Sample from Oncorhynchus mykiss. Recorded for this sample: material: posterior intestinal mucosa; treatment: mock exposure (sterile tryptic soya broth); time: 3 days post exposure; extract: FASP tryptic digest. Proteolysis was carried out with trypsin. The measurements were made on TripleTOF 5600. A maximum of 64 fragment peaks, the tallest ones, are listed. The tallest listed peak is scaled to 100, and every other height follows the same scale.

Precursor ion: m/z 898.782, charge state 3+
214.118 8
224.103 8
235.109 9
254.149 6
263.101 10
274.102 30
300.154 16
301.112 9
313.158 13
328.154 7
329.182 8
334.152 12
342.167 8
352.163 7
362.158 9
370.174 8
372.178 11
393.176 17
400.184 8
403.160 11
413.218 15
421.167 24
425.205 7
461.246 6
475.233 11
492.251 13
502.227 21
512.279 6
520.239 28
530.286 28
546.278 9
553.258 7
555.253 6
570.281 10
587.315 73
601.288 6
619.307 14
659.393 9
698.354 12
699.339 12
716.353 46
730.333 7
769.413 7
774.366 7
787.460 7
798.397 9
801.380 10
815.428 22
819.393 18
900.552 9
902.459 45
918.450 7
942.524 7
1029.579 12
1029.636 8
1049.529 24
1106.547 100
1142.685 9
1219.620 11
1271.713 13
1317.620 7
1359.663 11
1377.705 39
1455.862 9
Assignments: y5+ (530.286) | y6+ (587.315) | y7+ (716.353) | y8+ (815.428) | y9+ (902.459) | y10+ (1049.529) | y11+ (1106.547) | y12+ (1219.620) | y14+ (1377.705) | b3+ (274.102) | b4+ (421.167) | b5+ (520.239) | b6+ (619.307) | b8+ (819.393) | b9+ (918.450) | b13+ (1317.620) | y3-NH3+ (329.182) | y5-H2O+ (512.279) | y6-NH3+ (570.281) | y7-H2O+ (698.354) | y7-NH3+ (699.339) | y8-NH3+ (798.397) | b4-H2O+ (403.160) | b5-H2O+ (502.227) | b6-H2O+ (601.288) | b7-H2O+ (730.333) | b8-H2O+ (801.380) | a4+ (393.176) | internal NV (214.118) | internal FS (235.109) | internal DF (263.101) | internal VEA (300.154) | internal GEN (301.112) | internal GPSQ (370.174) | internal VGEN (400.184)
Best match: SADFVVEAVGENVGTLGFSVEGPSQAK, confident
Modifications: none | Monoisotopic mass: 2693.3184 Da | Bonds covered: 15 of 26 | Order not shown by the fragments: S1-D3, E7-A8, G10-V13, G14-T15, P23-K27